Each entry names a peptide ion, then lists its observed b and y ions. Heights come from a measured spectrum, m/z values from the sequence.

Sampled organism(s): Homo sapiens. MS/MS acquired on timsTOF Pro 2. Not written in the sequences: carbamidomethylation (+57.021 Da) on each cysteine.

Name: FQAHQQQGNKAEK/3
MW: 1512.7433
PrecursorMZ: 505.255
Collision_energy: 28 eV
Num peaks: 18
276.13 31 b2
347.19 39 y3
475.29 12 y4
484.23 14 b4
515.77 37 y9^2
584.29 60 b10^2
584.30 47 y10^2
589.33 26 y5
619.80 48 b11^2
619.82 100 y11^2
646.35 47 y6
683.84 51 y12^2
684.33 14 b12^2
740.35 84 b6
774.41 51 y7
868.41 64 b7
902.47 23 y8
1030.53 39 y9

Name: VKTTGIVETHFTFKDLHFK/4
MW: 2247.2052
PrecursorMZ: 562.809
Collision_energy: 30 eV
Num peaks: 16
294.18 70 y2
431.24 74 y3
518.28 30 y8^2
544.32 49 y4
591.82 100 y9^2
600.37 12 b6
659.35 46 y5
660.35 22 y10^2
710.87 11 y11^2
824.93 28 y13^2
934.51 24 y7
1011.03 32 y17^2
1035.56 38 y8
1182.63 11 y9
1319.69 23 y10
1420.74 24 y11

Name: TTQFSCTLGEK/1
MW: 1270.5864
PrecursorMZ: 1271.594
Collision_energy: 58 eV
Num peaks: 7
547.31 78 y5
794.37 60 y7
826.34 37 b7
939.42 100 b8
941.44 76 y8
1069.50 37 y9
1125.49 63 b10